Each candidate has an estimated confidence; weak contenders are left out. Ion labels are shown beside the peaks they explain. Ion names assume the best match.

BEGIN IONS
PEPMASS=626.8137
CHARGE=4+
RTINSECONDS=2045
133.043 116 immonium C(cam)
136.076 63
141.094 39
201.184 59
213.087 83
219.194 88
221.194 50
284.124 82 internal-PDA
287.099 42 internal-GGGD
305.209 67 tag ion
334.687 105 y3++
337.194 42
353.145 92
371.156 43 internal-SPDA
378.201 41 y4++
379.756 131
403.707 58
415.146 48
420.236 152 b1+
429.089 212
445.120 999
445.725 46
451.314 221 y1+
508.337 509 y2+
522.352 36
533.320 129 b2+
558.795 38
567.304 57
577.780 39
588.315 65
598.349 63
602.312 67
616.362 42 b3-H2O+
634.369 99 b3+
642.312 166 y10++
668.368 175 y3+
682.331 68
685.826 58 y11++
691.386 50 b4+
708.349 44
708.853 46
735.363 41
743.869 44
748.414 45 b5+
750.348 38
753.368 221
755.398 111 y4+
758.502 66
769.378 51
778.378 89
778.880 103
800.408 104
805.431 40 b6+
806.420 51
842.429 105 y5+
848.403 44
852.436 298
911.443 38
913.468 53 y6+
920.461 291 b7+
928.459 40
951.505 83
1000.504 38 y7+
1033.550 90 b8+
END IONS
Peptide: (+304.21)-DLTGGGDLTSPDASASSC(+57.02)GK(+304.21) [99%]
Molecular formula: C88[13C]14H170N28[15N]2O40S
Theoretical neutral mass: 2503.2322 Da
Mass error: -2.6 ppm
Intensity explained: 43%
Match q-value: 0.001
Neutral mass: 2503.226 Da
Probable second peptide in the scan: (+304.21)-FDDAVVQSDM(+15.99)K(+304.21)/3 at m/z 626.99, with b2+ = 567.304; y2+ = 598.349; b3+ = 682.331; b4+ = 753.368; y4+ = 800.408; b5+ = 852.436; y5+ = 928.459; b6+ = 951.505

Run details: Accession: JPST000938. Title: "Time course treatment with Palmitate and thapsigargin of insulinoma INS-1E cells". Material from Rattus rattus was analysed. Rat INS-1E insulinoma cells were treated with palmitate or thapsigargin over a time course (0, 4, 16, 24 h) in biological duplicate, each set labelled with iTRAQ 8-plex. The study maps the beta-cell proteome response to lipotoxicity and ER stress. Recorded for this sample: material: INS-1E insulinoma cells; strain: INS-1E. The digesting enzyme was trypsin. Tandem mass spectra were obtained on LTQ Orbitrap Velos by means of HCD fragmentation.